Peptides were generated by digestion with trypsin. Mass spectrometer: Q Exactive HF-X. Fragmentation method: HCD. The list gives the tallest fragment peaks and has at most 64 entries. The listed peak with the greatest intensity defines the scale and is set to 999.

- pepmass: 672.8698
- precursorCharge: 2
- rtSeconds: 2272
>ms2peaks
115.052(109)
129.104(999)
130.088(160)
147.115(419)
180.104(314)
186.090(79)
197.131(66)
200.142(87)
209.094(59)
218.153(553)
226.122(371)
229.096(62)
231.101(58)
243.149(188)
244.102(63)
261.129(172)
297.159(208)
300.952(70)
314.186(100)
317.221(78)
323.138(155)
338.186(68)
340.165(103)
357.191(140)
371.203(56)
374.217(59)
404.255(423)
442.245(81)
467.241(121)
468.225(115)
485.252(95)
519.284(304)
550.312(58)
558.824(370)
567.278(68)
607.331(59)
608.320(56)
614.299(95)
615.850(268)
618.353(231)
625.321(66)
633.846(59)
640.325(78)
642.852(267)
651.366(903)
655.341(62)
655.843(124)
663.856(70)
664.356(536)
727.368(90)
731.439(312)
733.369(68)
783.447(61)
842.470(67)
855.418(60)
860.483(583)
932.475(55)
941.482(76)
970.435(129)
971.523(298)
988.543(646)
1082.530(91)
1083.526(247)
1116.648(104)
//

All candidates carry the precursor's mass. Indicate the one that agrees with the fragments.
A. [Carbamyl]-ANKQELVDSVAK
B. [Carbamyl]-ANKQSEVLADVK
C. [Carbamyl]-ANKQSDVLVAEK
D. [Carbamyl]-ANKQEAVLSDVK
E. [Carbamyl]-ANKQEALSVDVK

A, which is [Carbamyl]-ANKQELVDSVAK.

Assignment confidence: 90%
Assigned peaks:
b1 115.052
y1-18 129.104
y1-17 130.088
y1 147.115
y2-18 200.142
y2 218.153
b2 229.096
int NK 243.149
y3 317.221
b3-17 340.165
b3 357.191
y4 404.255
b4-18 467.241
b4-17 468.225
b4 485.252
y5 519.284
y10-17(2+) 550.312
y10(2+) 558.824
y11-17(2+) 607.331
b5 614.299
y11(2+) 615.850
y6 618.353
parent-17(2+) 664.356
y7 731.439
y8-18 842.470
y8 860.483
b8 941.482
y9-17 971.523
y9 988.543
y10 1116.648